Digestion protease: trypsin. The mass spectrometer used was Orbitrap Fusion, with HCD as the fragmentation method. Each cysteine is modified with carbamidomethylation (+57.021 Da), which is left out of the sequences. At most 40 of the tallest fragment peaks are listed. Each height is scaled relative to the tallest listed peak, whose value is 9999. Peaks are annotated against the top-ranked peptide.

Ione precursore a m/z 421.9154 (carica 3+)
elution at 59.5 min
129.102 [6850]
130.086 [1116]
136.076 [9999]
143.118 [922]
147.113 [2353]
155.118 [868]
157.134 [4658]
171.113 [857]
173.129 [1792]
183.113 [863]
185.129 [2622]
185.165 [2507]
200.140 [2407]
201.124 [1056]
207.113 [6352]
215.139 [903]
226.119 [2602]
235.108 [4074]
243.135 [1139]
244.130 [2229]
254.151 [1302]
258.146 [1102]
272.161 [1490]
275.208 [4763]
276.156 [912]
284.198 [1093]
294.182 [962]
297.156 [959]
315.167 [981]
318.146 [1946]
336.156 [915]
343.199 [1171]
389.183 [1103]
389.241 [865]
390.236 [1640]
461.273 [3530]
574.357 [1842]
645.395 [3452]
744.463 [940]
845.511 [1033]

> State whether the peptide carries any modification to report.
No, nothing to report.

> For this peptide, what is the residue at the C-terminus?
It is lysine (K).

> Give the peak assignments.
mz,ion
129.102,y1-18
130.086,y1-17
136.076,imm(Y)
143.118,internal VA-28
147.113,y1
157.134,a2
171.113,internal VA
173.129,internal TV-28
183.113,internal TV-18
185.129,b2
201.124,internal TV
207.113,internal AY-28
235.108,internal AY
244.130,internal DK
254.151,internal ATV-18
272.161,internal ATV
275.208,y2
284.198,internal VAI
315.167,internal ADK
318.146,internal YAT-18
336.156,internal YAT
343.199,internal ATVA
390.236,y3
461.273,y4
574.357,y5
645.395,y6
744.463,y7
845.511,y8

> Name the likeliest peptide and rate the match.
LAYATVAIADKK - firm